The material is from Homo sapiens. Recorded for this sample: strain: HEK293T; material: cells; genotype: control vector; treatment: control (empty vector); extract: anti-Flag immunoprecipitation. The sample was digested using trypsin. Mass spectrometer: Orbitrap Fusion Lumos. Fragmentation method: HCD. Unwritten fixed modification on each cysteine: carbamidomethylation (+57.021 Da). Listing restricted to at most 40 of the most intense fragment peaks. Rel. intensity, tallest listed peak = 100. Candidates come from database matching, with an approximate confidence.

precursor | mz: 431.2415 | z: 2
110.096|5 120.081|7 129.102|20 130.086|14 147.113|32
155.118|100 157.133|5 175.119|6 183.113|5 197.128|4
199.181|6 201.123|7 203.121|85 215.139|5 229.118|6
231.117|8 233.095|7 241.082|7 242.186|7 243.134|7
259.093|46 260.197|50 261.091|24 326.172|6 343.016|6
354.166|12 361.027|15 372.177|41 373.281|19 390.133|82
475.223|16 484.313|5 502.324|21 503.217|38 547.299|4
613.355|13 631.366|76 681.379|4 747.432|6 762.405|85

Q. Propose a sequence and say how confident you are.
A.
1) VMEELLK [near certain, 99%]

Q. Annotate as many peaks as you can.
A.
y1 147.11
y2 260.20
y3 373.28
y4 502.32
y5 631.37
y6 762.41
b2 231.12
y1-H2O 129.10
y1-NH3 130.09
y2-H2O 242.19
y4-H2O 484.31
y5-H2O 613.36
a2 203.12
internal EL-CO 215.14
internal ME-CO 233.10
internal EE-H2O 241.08
internal EL 243.13
internal EE 259.09
internal ME 261.09
internal EEL-H2O 354.17
internal EEL 372.18
internal MEE 390.13
internal MEEL 503.22

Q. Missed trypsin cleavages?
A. No missed cleavages.

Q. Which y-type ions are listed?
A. y1, y2, y3, y4, y5 and y6.